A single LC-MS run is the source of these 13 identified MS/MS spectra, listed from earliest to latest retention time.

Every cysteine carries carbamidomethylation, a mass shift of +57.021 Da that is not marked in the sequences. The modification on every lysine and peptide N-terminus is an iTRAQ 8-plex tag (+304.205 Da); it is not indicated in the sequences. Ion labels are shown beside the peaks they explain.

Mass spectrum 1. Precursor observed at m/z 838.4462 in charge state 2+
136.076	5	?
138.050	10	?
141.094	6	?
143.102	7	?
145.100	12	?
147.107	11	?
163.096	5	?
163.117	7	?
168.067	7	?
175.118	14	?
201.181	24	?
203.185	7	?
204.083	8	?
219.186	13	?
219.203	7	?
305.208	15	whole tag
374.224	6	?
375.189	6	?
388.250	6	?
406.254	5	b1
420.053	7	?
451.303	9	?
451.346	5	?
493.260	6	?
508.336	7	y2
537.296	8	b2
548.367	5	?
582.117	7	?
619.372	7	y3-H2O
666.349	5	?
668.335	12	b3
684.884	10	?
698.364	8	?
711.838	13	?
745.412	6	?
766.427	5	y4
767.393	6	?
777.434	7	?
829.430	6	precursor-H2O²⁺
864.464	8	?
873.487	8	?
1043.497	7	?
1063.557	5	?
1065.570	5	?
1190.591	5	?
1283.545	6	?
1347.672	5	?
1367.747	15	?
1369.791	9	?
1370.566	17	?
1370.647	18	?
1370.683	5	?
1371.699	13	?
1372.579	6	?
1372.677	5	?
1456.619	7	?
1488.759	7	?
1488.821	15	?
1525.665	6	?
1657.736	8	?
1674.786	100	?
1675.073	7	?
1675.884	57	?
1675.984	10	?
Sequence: TMMLEEEGK (prob. 90%)
Mods: only the fixed ones; Order not shown by the fragments: L4-E5, G8-K9

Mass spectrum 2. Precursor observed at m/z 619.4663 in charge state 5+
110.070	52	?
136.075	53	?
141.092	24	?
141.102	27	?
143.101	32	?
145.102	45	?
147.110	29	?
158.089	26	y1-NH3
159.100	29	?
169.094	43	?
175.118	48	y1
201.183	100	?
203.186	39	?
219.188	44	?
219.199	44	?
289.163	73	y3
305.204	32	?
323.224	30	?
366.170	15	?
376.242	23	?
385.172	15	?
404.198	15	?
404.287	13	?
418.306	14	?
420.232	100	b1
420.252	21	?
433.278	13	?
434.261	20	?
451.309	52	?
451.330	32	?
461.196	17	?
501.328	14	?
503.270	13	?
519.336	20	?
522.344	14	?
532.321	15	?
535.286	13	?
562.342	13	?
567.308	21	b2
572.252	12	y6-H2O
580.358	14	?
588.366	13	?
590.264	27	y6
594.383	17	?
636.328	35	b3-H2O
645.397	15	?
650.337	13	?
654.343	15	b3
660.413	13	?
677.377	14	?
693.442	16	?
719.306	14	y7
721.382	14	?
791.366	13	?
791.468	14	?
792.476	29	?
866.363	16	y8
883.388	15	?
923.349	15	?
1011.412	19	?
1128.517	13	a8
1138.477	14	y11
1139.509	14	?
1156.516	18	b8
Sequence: DFSNDEGSFPASGAPATQSGFEEGDGGR (prob. 90%)
Mods: only the fixed ones; Order not shown by the fragments: N4-S8, F9-T17, Q18-G20, E23-D25

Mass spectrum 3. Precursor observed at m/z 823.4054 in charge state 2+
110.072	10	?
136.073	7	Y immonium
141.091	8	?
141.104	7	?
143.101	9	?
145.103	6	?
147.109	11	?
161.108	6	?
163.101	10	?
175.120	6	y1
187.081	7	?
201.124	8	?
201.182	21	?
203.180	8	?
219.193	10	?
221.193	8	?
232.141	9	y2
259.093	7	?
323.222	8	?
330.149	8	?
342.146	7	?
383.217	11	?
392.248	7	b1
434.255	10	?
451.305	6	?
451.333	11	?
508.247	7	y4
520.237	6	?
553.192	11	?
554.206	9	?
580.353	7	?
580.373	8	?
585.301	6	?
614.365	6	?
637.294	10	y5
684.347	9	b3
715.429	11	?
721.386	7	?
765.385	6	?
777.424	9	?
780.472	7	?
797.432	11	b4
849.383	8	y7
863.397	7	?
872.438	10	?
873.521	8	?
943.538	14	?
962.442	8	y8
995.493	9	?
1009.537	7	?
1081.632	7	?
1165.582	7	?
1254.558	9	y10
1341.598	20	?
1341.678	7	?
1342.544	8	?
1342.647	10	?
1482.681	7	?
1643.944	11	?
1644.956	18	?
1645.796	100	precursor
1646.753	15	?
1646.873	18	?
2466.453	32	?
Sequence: SYELPDEFEGR (prob. 90%)
Mods: only the fixed ones; Order not shown by the fragments: Y2-E3, P5-D6, F8-E9

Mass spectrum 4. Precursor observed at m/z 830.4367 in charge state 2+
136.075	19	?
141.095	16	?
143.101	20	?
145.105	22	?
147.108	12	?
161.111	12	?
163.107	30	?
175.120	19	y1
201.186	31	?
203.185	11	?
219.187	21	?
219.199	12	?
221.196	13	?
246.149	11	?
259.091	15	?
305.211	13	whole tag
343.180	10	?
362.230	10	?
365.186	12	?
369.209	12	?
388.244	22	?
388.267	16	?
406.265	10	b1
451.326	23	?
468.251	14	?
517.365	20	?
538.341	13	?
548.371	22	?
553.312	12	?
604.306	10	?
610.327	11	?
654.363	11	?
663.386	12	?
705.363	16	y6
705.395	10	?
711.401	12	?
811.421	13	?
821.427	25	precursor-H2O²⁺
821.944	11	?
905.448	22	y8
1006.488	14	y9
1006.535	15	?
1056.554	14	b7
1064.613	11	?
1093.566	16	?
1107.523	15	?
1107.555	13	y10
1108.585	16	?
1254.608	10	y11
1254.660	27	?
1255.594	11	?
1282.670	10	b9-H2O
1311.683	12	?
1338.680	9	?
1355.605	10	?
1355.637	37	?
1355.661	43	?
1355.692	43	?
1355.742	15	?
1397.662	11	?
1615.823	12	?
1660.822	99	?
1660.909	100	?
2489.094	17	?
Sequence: TFTTAETMLNAR (prob. 90%)
Mods: only the fixed ones; Order not shown by the fragments: A5-E6, M8-A11

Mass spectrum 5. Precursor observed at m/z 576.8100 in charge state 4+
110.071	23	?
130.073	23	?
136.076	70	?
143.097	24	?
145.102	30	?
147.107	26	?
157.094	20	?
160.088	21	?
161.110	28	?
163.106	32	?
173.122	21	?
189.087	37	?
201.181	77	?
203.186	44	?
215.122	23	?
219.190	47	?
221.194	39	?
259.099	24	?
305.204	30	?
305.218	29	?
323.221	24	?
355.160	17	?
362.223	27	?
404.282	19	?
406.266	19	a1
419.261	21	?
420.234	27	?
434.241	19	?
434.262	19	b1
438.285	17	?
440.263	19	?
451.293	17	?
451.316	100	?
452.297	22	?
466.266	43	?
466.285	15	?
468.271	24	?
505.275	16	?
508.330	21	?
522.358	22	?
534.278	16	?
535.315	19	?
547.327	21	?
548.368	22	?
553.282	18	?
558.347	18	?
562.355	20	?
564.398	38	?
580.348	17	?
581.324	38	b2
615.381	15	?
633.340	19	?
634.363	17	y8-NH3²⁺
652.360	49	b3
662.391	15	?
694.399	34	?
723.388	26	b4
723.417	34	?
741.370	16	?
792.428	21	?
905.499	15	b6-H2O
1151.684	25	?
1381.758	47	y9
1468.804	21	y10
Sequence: EFAALSPSLQSDFKR (prob. 90%)
Mods: only the fixed ones; Order not shown by the fragments: P7-R15

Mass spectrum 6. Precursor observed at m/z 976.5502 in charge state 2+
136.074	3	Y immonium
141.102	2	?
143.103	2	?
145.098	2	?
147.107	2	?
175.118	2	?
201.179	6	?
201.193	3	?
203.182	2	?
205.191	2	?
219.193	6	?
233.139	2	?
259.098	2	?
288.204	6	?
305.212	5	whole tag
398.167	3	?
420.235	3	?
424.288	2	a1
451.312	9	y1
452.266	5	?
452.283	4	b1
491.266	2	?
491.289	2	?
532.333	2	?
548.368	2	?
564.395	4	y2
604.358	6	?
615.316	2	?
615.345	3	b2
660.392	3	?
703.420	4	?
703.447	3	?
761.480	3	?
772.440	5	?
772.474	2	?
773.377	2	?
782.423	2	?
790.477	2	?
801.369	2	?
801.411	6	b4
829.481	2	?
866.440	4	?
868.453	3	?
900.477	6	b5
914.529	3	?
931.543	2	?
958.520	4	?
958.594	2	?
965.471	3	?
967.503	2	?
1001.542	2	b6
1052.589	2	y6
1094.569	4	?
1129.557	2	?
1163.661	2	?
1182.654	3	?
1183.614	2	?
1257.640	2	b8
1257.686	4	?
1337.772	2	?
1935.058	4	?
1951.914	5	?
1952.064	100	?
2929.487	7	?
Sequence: FYGEVTQQMLK (prob. 90%)
Mods: only the fixed ones; Order not shown by the fragments: G3-E4

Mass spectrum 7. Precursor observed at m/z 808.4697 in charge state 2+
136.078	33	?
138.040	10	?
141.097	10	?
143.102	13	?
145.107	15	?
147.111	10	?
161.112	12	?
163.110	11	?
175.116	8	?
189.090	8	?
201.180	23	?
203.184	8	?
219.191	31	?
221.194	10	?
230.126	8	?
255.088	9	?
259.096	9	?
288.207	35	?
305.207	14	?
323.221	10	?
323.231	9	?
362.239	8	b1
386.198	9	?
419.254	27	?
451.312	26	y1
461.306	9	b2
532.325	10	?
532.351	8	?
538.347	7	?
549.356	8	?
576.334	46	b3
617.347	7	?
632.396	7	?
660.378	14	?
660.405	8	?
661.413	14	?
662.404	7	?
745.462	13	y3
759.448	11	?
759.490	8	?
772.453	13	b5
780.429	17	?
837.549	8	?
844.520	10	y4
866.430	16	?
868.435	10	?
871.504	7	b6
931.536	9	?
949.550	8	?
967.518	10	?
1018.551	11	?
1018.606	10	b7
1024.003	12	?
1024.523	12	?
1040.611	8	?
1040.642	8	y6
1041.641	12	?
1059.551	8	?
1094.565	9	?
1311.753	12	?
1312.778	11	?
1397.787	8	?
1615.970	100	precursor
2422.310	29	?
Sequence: GVDPVVFFK (prob. 99%)
Mods: only the fixed ones; Order not shown by the fragments: P4-V5

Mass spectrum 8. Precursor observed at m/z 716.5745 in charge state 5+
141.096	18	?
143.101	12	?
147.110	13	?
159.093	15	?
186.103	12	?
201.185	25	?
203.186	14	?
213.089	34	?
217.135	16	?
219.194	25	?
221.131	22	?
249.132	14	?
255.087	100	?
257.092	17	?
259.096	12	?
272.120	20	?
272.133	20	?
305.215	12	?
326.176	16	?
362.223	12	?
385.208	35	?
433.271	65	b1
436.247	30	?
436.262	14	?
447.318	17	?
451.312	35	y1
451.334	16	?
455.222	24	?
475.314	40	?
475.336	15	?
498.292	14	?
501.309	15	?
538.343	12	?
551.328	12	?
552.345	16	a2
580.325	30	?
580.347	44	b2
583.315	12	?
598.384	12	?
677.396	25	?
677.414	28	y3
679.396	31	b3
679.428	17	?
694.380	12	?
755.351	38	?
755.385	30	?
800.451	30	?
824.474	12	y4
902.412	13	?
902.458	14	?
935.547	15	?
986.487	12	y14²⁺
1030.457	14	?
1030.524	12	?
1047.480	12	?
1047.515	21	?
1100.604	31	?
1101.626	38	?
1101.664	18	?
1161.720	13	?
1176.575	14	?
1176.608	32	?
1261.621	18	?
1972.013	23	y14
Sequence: QFVPDLEITFIPEGSHFVHEQFPEK (prob. 90%)
Mods: only the fixed ones; Order not shown by the fragments: P4-I11, P12-Q21, P23-E24

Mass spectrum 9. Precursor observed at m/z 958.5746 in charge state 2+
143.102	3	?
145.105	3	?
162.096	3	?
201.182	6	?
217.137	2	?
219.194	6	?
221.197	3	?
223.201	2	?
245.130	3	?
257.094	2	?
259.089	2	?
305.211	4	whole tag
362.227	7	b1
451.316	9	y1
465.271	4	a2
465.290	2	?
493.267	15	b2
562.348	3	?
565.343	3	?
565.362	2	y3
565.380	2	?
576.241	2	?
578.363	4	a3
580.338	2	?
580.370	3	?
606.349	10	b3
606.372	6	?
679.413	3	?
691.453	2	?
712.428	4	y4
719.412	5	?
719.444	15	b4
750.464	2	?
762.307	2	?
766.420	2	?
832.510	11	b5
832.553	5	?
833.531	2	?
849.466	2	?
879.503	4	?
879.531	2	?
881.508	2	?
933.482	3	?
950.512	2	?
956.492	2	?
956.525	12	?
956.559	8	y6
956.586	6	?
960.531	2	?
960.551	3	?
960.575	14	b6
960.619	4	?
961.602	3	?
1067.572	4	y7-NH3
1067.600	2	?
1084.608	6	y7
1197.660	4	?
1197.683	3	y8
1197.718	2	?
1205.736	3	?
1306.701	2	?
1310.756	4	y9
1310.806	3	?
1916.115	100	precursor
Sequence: GMILIQPFFGGK (prob. 99%)
Mods: only the fixed ones; Order not shown by the fragments: P7-F8

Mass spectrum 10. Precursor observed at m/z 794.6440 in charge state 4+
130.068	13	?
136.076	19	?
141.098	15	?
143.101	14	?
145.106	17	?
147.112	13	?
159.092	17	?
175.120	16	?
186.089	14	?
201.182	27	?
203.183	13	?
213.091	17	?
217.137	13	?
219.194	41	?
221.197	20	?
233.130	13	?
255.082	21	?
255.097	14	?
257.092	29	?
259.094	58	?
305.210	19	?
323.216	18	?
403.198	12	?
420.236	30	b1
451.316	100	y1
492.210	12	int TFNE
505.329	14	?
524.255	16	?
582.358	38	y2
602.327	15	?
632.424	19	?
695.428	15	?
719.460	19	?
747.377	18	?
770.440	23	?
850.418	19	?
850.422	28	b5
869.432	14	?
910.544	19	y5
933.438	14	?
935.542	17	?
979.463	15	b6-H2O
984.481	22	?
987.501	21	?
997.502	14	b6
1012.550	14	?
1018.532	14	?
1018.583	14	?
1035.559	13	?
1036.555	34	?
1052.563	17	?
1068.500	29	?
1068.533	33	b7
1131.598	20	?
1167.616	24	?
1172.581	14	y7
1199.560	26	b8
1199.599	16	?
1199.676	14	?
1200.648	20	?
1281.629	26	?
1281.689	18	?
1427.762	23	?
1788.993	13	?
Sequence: DSQNTFAMLTTFNEVDM[Oxidation]TNLMK (prob. 85%)
Mods: oxidation on M17; Order not shown by the fragments: S2-T5, L9-V15, D16-M17, T18-L20

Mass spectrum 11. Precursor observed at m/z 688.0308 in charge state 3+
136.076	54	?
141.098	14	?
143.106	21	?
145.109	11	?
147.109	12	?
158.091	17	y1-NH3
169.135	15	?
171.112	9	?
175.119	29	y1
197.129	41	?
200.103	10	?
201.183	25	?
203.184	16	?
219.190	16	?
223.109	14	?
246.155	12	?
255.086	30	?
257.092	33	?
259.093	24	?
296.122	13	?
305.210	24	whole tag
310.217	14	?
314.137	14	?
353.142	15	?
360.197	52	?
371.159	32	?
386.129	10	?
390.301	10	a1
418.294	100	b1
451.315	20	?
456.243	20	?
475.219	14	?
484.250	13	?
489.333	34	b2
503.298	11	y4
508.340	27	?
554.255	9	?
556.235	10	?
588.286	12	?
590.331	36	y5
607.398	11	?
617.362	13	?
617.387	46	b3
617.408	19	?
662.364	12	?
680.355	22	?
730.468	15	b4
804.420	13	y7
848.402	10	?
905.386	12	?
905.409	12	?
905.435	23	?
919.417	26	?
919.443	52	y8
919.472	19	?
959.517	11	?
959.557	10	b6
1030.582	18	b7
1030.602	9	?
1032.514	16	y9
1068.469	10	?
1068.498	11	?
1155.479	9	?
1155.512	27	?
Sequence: IAQLNDAIDDVSSQLR (prob. 99%)
Mods: only the fixed ones; Order not shown by the fragments: N5-D6, D10-V11, S13-L15

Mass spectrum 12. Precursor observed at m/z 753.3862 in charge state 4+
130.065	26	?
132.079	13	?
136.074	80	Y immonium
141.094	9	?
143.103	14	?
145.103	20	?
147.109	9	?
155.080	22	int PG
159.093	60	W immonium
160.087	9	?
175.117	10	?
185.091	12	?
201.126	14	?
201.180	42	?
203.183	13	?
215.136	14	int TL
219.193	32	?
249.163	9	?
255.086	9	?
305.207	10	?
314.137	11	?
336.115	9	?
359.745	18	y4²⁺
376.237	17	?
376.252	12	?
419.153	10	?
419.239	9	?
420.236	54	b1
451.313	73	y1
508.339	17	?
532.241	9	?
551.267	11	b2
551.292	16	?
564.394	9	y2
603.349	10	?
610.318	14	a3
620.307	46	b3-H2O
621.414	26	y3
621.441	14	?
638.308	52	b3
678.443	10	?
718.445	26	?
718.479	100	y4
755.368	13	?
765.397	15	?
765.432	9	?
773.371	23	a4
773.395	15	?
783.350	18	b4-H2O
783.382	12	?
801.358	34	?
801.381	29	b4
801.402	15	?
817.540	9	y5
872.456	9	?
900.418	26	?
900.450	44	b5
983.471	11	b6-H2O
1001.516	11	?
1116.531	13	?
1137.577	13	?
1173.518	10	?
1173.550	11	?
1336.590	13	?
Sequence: DMSYVTNGYLETTLDWVPGIK (prob. 90%)
Mods: only the fixed ones; Order not shown by the fragments: T6-W16

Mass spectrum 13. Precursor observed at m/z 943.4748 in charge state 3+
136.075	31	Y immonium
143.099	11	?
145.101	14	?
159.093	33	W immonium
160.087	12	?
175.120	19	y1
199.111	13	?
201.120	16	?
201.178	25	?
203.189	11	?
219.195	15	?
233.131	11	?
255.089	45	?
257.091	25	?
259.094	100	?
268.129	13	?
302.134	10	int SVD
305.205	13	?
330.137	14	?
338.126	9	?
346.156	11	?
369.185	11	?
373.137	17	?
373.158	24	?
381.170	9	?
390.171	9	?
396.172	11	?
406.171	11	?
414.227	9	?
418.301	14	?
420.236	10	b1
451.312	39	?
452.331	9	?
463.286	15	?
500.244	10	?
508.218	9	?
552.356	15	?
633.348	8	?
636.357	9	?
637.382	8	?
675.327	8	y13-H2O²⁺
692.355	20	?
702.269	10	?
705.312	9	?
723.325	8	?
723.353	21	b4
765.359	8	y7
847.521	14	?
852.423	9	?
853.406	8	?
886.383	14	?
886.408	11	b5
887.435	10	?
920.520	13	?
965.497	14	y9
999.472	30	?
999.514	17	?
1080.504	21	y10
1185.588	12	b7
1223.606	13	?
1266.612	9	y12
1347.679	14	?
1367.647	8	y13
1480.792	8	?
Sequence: DTSDYLWYITSVDISSSESSLR (prob. 90%)
Mods: only the fixed ones; Order not shown by the fragments: T2-D4, L6-W7, Y8-I9, S11-V12, I14-S15, S16-L21

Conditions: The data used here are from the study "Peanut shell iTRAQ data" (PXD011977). organism=Arachis hypogaea. Proteolysis: trypsin. Run on TripleTOF 5600.